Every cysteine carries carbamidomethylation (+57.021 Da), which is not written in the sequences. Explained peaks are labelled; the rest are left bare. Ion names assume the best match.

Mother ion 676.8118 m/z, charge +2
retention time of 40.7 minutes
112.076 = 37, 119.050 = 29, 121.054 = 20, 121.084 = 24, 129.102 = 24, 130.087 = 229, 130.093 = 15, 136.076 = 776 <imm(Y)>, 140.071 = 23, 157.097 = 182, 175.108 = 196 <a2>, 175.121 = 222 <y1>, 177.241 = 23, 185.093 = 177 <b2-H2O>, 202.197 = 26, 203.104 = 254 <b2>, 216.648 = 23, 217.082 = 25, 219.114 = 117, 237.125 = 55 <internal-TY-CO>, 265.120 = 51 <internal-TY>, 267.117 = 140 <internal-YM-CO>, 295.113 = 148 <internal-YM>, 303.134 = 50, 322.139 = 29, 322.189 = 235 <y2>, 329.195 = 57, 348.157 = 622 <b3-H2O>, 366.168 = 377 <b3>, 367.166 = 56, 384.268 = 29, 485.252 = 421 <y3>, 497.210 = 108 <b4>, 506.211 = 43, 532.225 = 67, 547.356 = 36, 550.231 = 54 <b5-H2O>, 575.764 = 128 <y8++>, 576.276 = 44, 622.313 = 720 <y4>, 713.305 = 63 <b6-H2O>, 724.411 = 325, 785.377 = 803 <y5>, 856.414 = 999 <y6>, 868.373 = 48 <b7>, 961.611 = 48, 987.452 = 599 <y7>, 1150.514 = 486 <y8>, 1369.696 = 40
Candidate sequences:
1. TTYMAYHYFR, probability 0.99
Modified residues: none | Molecular formula: C64H85N15O16S | Calculated mass: 1351.6019 Da | Error: +5.2 ppm | Share of listed intensity explained: 83% | Species: Homo sapiens | Measured neutral mass: 1351.609 Da | Order not fixed by the main ion series: none

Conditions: In terms of species, the sample is from Homo sapiens. The proteins were cleaved with trypsin. Fragmentation was carried out by HCD.